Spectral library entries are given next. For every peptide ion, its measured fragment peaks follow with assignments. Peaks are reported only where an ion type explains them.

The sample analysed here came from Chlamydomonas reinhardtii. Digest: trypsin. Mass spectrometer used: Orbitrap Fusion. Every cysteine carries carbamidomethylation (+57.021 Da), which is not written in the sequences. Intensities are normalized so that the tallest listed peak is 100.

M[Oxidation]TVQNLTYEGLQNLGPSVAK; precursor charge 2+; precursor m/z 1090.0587
218.149	18	y2
228.133	11	VQ internal
243.107	16	QN internal
249.090	85	b2
330.149	14	b3-H2O
348.158	44	b3
501.302	36	y5
558.324	100	y6
671.408	14	y7
703.346	13	b6
785.446	40	y8
1083.619	56	y11
1212.659	15	y12
1213.653	19	y12 iso1
1375.708	41	y13
1476.769	49	y14
1477.778	62	y14 iso1
Conf.: firm

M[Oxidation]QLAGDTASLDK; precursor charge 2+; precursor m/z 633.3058
101.071	9	imm Q
212.102	10	b2-CH4SO
259.074	26	b2-NH3
262.140	16	y2
276.101	62	b2
325.186	17	b3-CH4SO
389.184	56	b3
460.227	10	b4
462.255	9	y4
533.286	9	y5
749.363	10	y7
806.383	66	y8
877.420	100	y9
990.510	63	y10
Conf.: firm